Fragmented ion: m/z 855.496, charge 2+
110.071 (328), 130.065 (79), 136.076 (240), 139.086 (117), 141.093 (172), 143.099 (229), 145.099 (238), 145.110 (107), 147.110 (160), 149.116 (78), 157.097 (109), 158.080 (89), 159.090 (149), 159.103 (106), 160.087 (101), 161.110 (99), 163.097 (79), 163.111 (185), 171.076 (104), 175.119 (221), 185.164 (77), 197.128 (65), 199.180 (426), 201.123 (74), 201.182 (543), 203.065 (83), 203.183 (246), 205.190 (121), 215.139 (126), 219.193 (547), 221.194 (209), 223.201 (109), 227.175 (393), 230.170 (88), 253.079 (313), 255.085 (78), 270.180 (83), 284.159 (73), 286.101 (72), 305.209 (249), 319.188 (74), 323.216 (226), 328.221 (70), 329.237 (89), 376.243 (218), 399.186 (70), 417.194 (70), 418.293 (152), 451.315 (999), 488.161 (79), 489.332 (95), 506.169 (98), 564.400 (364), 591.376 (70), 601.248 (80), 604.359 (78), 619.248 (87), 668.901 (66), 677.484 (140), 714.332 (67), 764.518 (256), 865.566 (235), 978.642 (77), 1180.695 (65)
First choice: ILTSDSDLTSLIK(+304.21)
Estimated probability: 0.99
Close rivals: nothing close
Modified residues: an iTRAQ 8-plex tag on K13 | Backbone bonds with an ion: 9 of 12 | Observed mass: 1708.977 Da | Order not fixed by the main ion series: S4-D5, S6-D7
Fragment annotation: 199.180 a2, 227.175 b2, 305.209 cleaved tag, 328.221 b3, 417.194 internal-LTSD, 451.315 y1, 564.400 y2, 677.484 y3, 714.332 b7-H2O, 764.518 y4, 865.566 y5, 978.642 y6, 1180.695 y8

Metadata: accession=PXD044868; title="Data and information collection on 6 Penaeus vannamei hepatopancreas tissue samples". Source organism: Penaeus vannamei. Sample details: material: hepatopancreas; treatment: white spot syndrome virus infection; time: 12 h post infection. Digestion protease: trypsin. The measurements were made on Q Exactive HF.